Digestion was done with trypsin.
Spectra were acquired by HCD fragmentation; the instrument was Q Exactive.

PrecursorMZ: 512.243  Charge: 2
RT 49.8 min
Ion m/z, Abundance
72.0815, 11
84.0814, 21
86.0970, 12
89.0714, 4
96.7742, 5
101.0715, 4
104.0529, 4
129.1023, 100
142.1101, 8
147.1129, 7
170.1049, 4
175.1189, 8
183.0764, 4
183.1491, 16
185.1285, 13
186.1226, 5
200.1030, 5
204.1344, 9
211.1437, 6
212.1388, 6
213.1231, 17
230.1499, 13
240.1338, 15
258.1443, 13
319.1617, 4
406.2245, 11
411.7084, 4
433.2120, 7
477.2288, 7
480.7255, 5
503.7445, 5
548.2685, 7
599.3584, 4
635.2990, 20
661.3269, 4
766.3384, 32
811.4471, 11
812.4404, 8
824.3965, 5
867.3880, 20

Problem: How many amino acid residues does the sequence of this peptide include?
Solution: Number of residues: 10.

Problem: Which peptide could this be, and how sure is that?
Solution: [+57.0215]-VTMSAGTDGK
Match confidence: 85%
Lower-ranked matches: none found

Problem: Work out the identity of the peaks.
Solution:
mz,ion
129.1023,a1
766.3384,y8
84.0814,imm. K-17
867.3880,y9
635.2990,y7
240.1338,b2-18
230.1499,a2
258.1443,b2
72.0815,imm. V
204.1344,y2
477.2288,y5
147.1129,y1
548.2685,y6
186.1226,y2-18
104.0529,imm. M
319.1617,y3

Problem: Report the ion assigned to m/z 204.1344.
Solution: The m/z 204.1344 peak is y2, meaning the last 2 residues (GK), charge 1+.